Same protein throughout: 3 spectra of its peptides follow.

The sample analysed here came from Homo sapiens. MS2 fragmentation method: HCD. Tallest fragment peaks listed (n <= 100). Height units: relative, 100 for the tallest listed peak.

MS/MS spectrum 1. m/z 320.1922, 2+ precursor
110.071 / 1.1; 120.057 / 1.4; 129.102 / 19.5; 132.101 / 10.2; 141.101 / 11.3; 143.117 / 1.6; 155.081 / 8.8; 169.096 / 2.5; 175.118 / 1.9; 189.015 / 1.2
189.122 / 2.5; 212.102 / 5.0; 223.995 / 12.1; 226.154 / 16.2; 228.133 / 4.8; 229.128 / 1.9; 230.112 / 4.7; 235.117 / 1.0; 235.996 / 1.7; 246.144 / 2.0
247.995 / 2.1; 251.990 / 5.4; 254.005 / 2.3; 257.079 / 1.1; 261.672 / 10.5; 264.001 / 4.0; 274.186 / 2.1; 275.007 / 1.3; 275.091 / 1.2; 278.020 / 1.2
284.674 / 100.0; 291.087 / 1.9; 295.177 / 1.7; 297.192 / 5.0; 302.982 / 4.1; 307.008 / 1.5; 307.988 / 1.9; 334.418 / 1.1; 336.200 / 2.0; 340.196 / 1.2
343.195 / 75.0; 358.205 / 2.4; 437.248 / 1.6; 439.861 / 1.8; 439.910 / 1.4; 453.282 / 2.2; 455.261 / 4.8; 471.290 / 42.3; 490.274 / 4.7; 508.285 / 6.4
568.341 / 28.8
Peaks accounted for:
132.101  y1 +L
189.122  y2 +G
246.144  y3 +G
343.195  y4 +P
471.290  y5 +K
568.341  y6 +P
284.674  y6^2+
169.096  b2 +AP
297.192  b3 +K
508.285  b6 +PGG
228.133  y3-18
490.274  b6-18
141.101  a2
155.081  int(PG)
212.102  int(PGG)
226.154  int(PK)
340.196  int(KPGG)
437.248  int(PKPGG)
Best match: APKPGGL
ID confidence: 0.99

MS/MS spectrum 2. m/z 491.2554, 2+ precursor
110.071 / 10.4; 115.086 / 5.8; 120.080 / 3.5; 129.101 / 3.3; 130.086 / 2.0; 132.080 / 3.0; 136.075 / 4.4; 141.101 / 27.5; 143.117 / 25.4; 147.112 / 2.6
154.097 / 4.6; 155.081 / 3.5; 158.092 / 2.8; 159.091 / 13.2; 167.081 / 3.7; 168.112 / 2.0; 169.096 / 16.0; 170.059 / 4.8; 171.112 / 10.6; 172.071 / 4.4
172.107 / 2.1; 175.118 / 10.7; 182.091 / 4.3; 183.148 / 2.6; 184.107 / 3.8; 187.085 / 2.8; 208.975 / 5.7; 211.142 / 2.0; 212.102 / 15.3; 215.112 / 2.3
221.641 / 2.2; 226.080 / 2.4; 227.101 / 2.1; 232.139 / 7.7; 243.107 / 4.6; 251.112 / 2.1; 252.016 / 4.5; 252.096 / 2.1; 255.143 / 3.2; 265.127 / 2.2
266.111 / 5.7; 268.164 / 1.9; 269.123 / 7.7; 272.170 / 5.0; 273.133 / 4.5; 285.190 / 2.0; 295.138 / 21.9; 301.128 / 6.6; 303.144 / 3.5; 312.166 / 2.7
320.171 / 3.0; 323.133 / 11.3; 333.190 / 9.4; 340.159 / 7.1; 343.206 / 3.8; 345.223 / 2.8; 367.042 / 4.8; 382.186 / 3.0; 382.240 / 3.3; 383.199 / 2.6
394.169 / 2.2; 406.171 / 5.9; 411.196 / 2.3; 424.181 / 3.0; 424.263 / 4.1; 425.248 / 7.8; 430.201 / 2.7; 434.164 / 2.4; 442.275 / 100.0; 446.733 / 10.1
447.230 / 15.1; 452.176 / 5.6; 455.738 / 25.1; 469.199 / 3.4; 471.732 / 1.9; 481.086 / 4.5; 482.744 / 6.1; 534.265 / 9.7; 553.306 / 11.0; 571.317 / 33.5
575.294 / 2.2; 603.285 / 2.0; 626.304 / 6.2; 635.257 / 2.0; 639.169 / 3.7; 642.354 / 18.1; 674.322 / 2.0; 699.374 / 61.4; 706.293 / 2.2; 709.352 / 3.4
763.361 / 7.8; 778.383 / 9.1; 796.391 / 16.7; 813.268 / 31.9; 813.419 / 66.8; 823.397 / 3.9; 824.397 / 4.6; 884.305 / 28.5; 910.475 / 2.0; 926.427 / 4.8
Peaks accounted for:
175.118  y1 +R
232.139  y2 +G
345.223  y3 +L
442.275  y4 +P
571.317  y5 +E
642.354  y6 +A
699.374  y7 +G
813.419  y8 +N
910.475  y9 +P
455.738  y9^2+
169.096  b2 +AP
340.159  b4 +NG
411.196  b5 +A
158.092  y1-17
215.112  y2-17
424.263  y4-18
425.248  y4-17
553.306  y5-18
796.391  y8-17
446.733  y9-18^2+
447.230  y9-17^2+
265.127  b3-18
266.111  b3-17
323.133  b4-17
394.169  b5-17
141.101  a2
255.143  a3
312.166  a4
383.199  a5
482.744  p-17^2+
143.117  int(LG-28)
171.112  int(LG)
172.071  int(NG)
183.148  int(PL-28)
184.107  int(PN-28)
211.142  int(PL)
212.102  int(PN)
227.101  int(EP)
243.107  int(NGA)
268.164  int(PLG)
269.123  int(PNG)
469.199  int(PNGAE)
Best match: APNGAEPLGR
ID confidence: 0.99

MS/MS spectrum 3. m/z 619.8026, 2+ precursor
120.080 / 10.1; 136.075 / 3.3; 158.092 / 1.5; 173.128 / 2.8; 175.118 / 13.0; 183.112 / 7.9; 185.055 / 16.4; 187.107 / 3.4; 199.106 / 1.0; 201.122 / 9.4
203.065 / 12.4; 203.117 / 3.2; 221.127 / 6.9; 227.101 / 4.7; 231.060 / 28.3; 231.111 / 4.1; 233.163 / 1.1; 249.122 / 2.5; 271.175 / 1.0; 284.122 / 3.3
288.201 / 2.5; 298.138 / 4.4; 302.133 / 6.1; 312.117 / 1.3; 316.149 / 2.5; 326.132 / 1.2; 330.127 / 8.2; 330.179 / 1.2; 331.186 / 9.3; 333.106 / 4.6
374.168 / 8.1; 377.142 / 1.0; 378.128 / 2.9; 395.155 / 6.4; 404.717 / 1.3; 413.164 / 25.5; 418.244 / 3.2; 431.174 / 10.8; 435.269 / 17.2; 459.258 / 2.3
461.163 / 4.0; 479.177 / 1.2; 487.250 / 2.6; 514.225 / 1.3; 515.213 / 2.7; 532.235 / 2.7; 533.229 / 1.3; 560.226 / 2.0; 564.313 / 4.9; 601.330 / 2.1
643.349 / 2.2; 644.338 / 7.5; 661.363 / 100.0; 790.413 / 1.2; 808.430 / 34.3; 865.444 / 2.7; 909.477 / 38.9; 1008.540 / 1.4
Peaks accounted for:
175.118  y1 +R
288.201  y2 +L
435.269  y3 +F
564.313  y4 +E
661.363  y5 +P
331.186  y5^2+
808.430  y6 +F
404.717  y6^2+
909.477  y7 +T
1008.540  y8 +V
231.060  b2 +DD
330.127  b3 +V
431.174  b4 +T
158.092  y1-17
271.175  y2-17
418.244  y3-17
643.349  y5-18
644.338  y5-17
790.413  y6-18
312.117  b3-18
413.164  b4-18
560.226  b5-18
203.065  a2
302.133  a3
173.128  int(VT-28)
183.112  int(VT-18)
199.106  int(PE-28)
201.122  int(VT)
221.127  int(TF-28)
227.101  int(PE)
231.111  int(TF-18)
249.122  int(TF)
298.138  int(DVT-18)
316.149  int(DVT)
374.168  int(FPE)
487.250  int(PEFL)
120.080  immonium F
Best match: DDVTFPEFLR
ID confidence: 0.99

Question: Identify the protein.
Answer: Carbohydrate sulfotransferase 14 (CHST14, Q8NCH0).

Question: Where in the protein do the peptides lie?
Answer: APNGAEPLGR (11-20), APKPGGL (87-93), DDVTFPEFLR (256-265).

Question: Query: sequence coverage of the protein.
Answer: 7% coverage, from 27 of 376 residues.